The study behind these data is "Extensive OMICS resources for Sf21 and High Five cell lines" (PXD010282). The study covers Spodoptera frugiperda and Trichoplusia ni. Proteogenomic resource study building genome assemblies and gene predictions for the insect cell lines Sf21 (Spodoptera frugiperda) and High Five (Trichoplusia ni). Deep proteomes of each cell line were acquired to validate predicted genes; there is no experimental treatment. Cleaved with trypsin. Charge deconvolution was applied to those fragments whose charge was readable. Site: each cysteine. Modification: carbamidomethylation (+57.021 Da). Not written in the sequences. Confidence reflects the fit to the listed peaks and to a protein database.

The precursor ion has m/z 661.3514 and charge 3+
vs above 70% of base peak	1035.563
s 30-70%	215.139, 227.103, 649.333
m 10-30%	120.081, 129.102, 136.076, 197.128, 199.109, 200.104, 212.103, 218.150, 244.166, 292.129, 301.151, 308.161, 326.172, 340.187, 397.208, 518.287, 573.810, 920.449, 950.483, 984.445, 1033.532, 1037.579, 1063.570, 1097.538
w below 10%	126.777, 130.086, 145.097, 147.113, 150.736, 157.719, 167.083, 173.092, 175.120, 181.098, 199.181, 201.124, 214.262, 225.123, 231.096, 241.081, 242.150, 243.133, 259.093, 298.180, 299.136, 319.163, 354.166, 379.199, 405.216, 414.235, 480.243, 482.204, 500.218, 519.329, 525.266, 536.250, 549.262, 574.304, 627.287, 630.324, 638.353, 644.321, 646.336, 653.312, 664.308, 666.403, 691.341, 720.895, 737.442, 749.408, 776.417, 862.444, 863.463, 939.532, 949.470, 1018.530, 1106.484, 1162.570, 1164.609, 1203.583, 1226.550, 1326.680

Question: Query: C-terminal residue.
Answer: Lysine [K].

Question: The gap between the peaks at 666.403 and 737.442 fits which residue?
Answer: The gap equals 71.039 and corresponds to alanine (A), which has a residue mass of 71.037.

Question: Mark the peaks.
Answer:
120.081 imm F
129.102 y1-H2O
130.086 y1-NH3
136.076 imm Y
147.113 y1
215.139 a2
225.123 b2-H2O
243.133 b2
244.166 y2
299.136 PNS internal
301.151 TAQ internal
326.172 b3-H2O
397.208 b4-H2O
405.216 QLY internal
414.235 LTAQ internal
518.287 y9 2+
519.329 y4
525.266 b5-H2O
638.353 b6-H2O
664.308 PNSAFF internal
666.403 y5
737.442 y6
1018.530 y9-NH3
1035.563 y9
1326.680 y11

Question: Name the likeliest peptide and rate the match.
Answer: ELTAQLYQPNSAFFKPK (99%)

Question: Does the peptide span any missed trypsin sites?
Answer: Missed sites: 0.

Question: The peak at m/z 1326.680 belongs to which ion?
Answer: The peak at m/z 1326.680 comes from y11, that is, the last 11 residues (YQPNSAFFKPK), charge 1+.

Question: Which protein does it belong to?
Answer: Acyl-CoA synthetase family member 3, mitochondrial (LOC113494291, A0A7E5VJJ2, Trichoplusia ni), residues 191 to 207.

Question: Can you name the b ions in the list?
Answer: b2.